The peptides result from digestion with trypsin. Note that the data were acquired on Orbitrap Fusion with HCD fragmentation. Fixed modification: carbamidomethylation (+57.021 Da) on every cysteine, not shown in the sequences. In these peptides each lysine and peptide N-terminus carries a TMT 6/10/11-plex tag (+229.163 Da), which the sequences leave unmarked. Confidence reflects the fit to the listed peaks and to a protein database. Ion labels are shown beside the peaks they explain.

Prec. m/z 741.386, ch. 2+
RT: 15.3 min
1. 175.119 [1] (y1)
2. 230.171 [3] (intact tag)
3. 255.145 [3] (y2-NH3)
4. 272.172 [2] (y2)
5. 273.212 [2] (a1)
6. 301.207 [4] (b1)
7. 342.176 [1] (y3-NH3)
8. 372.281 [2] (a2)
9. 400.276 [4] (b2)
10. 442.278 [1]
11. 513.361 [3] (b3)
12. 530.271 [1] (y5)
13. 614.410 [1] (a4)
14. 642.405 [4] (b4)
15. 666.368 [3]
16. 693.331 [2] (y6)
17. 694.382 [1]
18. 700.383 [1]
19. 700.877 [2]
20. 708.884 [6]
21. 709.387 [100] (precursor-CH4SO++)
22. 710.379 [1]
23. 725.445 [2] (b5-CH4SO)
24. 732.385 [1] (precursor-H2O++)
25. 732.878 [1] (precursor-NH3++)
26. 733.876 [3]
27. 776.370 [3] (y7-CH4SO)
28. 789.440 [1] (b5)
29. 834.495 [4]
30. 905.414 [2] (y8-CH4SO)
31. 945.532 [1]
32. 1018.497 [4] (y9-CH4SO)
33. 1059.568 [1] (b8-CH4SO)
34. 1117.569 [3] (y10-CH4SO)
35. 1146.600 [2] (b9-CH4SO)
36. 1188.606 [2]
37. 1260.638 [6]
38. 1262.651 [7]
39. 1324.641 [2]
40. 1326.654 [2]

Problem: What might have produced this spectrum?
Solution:
  AVLEM(+15.99)YGNSPR (99%)

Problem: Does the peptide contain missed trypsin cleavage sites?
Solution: Zero missed sites.

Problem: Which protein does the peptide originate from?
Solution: PAS domain-containing protein (CHLRE_08g361950v5, A0A2K3DGJ3), residues 563 to 573 (not unique: other genes encoding it, 4).

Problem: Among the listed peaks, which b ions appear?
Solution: b1, b2, b3, b4 and b5.

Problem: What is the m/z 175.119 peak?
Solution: That peak, m/z 175.119, is y1: the last residue (R), charge 1+.